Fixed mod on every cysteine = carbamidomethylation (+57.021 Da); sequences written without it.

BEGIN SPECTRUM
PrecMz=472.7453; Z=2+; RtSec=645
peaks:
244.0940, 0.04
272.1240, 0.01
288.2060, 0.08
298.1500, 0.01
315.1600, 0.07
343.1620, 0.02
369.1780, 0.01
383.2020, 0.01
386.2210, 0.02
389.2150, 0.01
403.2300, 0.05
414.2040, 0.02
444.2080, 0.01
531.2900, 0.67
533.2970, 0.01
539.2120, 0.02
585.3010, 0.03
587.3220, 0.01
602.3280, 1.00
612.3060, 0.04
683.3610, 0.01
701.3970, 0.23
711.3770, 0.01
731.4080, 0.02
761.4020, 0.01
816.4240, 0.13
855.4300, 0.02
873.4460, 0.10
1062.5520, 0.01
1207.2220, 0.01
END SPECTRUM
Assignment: AGDVAGADLR
Match probability: 99%
Close rivals: none found
Modified residues: none
Monoisotopic mass: 943.4723 Da
Matched intensity: 89%
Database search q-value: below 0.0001
Neutral mass: 943.476 Da
Order not fixed by the main ion series: G6-A7, L9-R10
Interpreted peaks: y2 = 288.2060, y3 = 403.2300, y5 = 531.2900, y6 = 602.3280, y7 = 701.3970, y8 = 816.4240, y9 = 873.4460, b3 = 244.0940, b4 = 343.1620, b5 = 414.2040, y6-NH3 = 585.3010, y9-H2O = 855.4300, internal-GDV = 272.1240

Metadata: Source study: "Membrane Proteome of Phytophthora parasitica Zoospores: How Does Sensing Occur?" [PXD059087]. In terms of species, the sample is from Phytophthora nicotianae. Sample details: material: zoospore flagella membrane fraction; time: zoospore stage; medium: V8 liquid medium, then 2% water agar for 7 days, zoospores released in water; extract: membrane-enriched (Mem-PER), SDS-PAGE gel band in-gel tryptic digest. Digestion protease: trypsin. Spectra were acquired on timsTOF Pro.